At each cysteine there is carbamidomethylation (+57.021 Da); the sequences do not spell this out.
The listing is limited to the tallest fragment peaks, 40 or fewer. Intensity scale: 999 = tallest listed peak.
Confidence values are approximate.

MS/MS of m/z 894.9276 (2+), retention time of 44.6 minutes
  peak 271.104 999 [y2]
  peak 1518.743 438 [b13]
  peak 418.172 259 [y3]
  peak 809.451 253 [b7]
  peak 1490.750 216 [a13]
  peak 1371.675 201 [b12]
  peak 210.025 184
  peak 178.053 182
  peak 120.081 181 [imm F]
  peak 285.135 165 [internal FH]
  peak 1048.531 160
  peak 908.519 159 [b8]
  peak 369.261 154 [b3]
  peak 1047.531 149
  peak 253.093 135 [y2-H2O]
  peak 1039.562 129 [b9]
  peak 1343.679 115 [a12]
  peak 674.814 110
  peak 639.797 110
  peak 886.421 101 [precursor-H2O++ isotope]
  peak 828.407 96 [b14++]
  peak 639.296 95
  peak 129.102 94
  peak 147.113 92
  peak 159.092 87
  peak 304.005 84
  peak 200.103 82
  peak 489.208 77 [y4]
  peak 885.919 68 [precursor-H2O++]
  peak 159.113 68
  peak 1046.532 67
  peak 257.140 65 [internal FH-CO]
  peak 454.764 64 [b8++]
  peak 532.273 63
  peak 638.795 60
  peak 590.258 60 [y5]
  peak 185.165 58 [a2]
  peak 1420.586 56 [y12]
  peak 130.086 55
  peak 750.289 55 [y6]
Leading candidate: LVRPEVDVMCTAFHD
Posterior probability: 99%
Modified residues: only the fixed ones
Calculated monoisotopic mass: 1787.8335 Da
Matched intensity: 70%
Bond coverage: 9 of 14
From protein: Albumin (ALB, P02768)
Measured neutral mass: 1787.841 Da
Termini: one end was not made by the enzyme
Order not shown by the fragments: L1-R3, P4-D7

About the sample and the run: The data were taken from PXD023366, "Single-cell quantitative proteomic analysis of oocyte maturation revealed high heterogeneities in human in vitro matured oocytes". Sample source (organism): Homo sapiens. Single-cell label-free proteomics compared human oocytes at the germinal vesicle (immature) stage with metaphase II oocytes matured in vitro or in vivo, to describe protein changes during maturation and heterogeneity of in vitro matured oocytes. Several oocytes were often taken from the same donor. Experimental condition: material: oocyte (single cell); time: metaphase II; treatment: in vivo maturation. The protease here was trypsin. Mass spectrometer: Q Exactive HF. Fragmentation method: HCD.